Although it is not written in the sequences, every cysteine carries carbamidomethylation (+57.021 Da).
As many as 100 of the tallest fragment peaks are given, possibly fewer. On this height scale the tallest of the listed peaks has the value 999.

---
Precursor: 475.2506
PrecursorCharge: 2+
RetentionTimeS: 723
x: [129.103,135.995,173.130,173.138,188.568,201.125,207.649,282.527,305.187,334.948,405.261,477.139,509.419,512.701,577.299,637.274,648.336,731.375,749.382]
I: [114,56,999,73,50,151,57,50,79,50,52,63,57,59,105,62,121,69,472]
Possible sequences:
1) TVTANSAASK, probable, 90%
Mods: none
Theoretical neutral mass: 948.4876 Da
Precursor error: -1.0 ppm
Explained intensity: 77%
Backbone bonds with an ion: 4 of 9
Source protein: E3 ubiquitin-protein ligase (LOC113507692, A0A7E5WZW1)
Peak identities:
129.103 y1-H2O
173.130 a2
201.125 b2
305.187 y3
577.299 y6
648.336 y7
731.375 y8-H2O
749.382 y8

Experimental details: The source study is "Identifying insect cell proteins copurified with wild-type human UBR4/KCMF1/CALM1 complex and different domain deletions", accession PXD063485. The sample was obtained from Trichoplusia ni. Complexes overexpressed in High Five cells, purified by HisTrap and size-exclusion chromatography; in-solution urea denaturation, DTT/IAA, digestion with trypsin, LysC or AspN (semi-specific N-terminal search); Orbitrap Exploris 480. The sample: strain: High Five cells; material: purified recombinant human UBR4/KCMF1/CALM1 complex with copurified insect proteins; extract: HisTrap affinity and size-exclusion purification. Protease: trypsin. Instrument: Orbitrap Exploris 480 (fragmentation by HCD).